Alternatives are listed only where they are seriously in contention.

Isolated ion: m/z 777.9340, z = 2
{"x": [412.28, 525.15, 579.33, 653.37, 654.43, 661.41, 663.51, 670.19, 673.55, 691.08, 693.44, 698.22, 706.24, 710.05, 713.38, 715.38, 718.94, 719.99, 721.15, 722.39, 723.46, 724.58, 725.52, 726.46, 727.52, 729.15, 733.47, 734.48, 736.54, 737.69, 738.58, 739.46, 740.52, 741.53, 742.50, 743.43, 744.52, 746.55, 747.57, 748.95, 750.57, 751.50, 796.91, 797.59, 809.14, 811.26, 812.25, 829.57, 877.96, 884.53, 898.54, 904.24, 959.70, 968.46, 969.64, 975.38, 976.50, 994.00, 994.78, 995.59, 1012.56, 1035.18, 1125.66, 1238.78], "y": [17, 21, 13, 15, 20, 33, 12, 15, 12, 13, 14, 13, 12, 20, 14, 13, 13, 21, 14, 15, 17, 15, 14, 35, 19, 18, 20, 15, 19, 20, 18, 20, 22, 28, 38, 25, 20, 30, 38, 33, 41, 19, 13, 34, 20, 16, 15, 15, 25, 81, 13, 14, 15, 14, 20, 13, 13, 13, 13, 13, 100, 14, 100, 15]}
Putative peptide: TNTILQSAFFTLAK
Reliability: 99%
Not ruled out: none
Formula: C72H115N17O21
Share of listed intensity explained: 36%
Cleavages seen: 7 of 13
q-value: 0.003
Observed mass: 1553.853 Da
Order taken from the database: T1-T3, F10-K14
Peak labels: 579.33 [y5] | 726.46 [y6] | 797.59 [y7] | 884.53 [y8] | 1012.56 [y9] | 1125.66 [y10] | 1238.78 [y11] | 829.57 [b8] | 976.50 [b9] | 995.59 [y9-NH3] | 412.28 [b4-H2O] | 653.37 [b6-H2O] | 654.43 [b6-NH3] | 740.52 [b7-H2O] | 727.52 [y6 iso1]

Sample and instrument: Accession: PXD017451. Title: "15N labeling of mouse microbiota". Recorded for this sample: organism: Mus musculus gut microbiota; material: stool; treatment: 15N-labelled diet; mixture: labelled sample plus unlabelled day 0 reference. Protease used: trypsin. Measured on LTQ Orbitrap Elite (CID). Fragments were measured at unit resolution, so match them within 0.5 m/z.